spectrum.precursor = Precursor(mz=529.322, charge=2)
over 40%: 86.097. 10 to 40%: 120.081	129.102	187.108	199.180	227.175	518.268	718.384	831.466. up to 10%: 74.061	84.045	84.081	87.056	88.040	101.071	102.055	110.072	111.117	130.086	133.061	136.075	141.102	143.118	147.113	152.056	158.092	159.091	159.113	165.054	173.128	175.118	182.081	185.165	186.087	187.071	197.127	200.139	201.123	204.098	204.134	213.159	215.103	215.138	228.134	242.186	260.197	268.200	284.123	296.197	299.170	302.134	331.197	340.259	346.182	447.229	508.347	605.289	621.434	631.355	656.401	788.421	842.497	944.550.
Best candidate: ILISLATGNR - very strong, 99%
PTMs: none
Chemical formula: C46H84N14O14
Theoretical neutral mass: 1056.6291 Da
Bonds covered: 8 of 9
Residues whose order the peaks leave open: G8-N9
Ions assigned:
175.118	y1
346.182	y3
447.229	y4
518.268	y5
631.355	y6
718.384	y7
831.466	y8
944.550	y9
227.175	b2
340.259	b3
158.092	y1-NH3
199.180	a2
173.128	internal IS-CO
201.123	internal IS
74.061	immonium T
86.097	immonium L/I
87.056	immonium N

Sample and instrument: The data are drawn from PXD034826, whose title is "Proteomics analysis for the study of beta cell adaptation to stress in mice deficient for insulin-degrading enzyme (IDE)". The sample comes from Mus musculus. Protease: trypsin. Source instrument: timsTOF. Fragments with a clear isotope pattern were recalculated as singly charged ions.